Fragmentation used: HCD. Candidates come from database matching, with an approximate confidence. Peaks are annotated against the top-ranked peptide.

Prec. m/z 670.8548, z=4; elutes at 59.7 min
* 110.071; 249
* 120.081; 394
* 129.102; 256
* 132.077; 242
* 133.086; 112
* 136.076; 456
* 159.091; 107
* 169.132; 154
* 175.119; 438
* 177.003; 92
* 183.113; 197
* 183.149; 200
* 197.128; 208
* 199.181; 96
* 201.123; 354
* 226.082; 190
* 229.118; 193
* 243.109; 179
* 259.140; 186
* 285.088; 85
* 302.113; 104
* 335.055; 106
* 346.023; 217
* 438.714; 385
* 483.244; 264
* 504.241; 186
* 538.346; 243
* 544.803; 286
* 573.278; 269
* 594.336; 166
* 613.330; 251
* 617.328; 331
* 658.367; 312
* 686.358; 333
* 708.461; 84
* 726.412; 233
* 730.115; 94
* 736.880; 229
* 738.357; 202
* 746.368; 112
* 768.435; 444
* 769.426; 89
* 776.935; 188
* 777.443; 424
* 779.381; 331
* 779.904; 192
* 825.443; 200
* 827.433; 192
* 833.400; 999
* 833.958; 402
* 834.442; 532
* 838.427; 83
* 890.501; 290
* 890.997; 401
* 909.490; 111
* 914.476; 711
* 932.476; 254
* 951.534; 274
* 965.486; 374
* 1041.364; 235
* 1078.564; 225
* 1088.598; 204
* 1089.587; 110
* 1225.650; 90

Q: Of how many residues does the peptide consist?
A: Peptide length = 23 residues.

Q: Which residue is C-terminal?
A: Arginine (R)

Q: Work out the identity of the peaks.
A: 768.44 y13-NH3++ | 175.12 y1+ | 833.96 y14++ | 891.00 y15++ 13C | 890.50 y15++ | 544.80 y9++ | 951.53 y8+ | 613.33 y10++ | 110.07 imm. H | 538.35 y4+ | 726.41 y12++ | 1088.60 y9+ | 825.44 y14-NH3++ | 776.94 y13++ | 159.09 imm. W | 302.11 b2+ | 1225.65 y10+

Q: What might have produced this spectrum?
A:
1. WDVNTGEVLNTLIHHNEAVLHLR (secure)